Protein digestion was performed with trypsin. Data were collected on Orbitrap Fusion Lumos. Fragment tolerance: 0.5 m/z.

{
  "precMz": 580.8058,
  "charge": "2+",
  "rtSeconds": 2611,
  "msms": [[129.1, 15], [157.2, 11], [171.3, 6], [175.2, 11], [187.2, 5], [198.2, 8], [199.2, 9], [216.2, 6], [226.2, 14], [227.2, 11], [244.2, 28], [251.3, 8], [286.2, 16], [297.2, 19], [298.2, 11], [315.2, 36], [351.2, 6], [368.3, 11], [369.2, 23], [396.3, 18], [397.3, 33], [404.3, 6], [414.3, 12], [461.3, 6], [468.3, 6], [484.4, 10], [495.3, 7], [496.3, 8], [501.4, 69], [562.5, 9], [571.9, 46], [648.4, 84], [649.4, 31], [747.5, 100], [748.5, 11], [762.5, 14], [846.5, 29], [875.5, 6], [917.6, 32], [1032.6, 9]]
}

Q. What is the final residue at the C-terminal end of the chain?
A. Arginine, i.e. R.

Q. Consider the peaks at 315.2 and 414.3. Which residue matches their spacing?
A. Subtraction gives 99.1, which matches the residue mass of valine (V) (99.1).

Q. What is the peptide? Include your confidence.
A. QDAVVFPAGTR
Reliability: 99%
Other candidates: none

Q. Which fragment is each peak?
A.
157.2: y1-H2O
175.2: y1
216.2: a2
226.2: b2-H2O
244.2: b2
251.3: y5++
297.2: b3-H2O
315.2: b3
396.3: b4-H2O
397.3: b4-NH3
404.3: y4
414.3: b4
484.4: y5-NH3
495.3: b5-H2O
496.3: b5-NH3
501.4: y5
571.9: precursor-H2O++
648.4: y6
649.4: y6 isotope
747.5: y7
748.5: y7 isotope
846.5: y8
917.6: y9
1032.6: y10

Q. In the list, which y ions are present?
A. y1, y4, y5, y6, y7, y8, y9 and y10.

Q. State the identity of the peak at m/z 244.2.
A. m/z 244.2 is due to b2, that is, the first 2 residues (QD), charge 1+.

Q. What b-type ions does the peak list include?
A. b2, b3 and b4.